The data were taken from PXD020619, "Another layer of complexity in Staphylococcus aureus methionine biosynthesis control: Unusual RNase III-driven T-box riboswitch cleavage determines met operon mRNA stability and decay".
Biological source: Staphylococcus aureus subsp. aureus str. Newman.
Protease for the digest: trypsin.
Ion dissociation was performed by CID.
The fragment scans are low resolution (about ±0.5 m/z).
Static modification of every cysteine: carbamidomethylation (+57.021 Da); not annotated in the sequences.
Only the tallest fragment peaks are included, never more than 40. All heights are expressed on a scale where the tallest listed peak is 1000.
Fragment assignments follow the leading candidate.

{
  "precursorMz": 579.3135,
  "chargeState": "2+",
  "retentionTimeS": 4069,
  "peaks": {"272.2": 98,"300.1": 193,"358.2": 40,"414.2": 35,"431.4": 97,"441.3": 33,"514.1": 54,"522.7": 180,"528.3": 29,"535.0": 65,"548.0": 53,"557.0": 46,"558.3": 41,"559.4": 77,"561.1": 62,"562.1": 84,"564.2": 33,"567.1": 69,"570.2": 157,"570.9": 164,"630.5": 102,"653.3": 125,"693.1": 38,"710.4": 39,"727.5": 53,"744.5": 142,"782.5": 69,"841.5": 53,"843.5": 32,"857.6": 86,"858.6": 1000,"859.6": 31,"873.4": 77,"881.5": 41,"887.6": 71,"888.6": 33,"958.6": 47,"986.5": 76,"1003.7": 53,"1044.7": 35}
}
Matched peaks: 272.2 (a2) | 300.1 (b2) | 431.4 (y3) | 522.7 (y8++) | 528.3 (b4) | 559.4 (y4) | 570.2 (prec-H2O++) | 630.5 (y5) | 710.4 (b6-NH3) | 744.5 (y6) | 841.5 (y7-NH3) | 858.6 (y7) | 859.6 (y7 M+1) | 873.4 (b7-NH3) | 986.5 (b8-NH3) | 1003.7 (b8) | 1044.7 (y8)
Interpretation: LWNNAQYLK[+8.0142] (confidence 99%)
Mods: a heavy SILAC label on K9
Precursor error: +0.3 ppm
Matched intensity: 64%
Bond coverage: 7 of 8
Protein match: Putative pyridoxal phosphate-dependent acyltransferase (NWMN_0512, A0A0H3KB50)
Location: 300-308
Stretches of unproven order: Y7-L8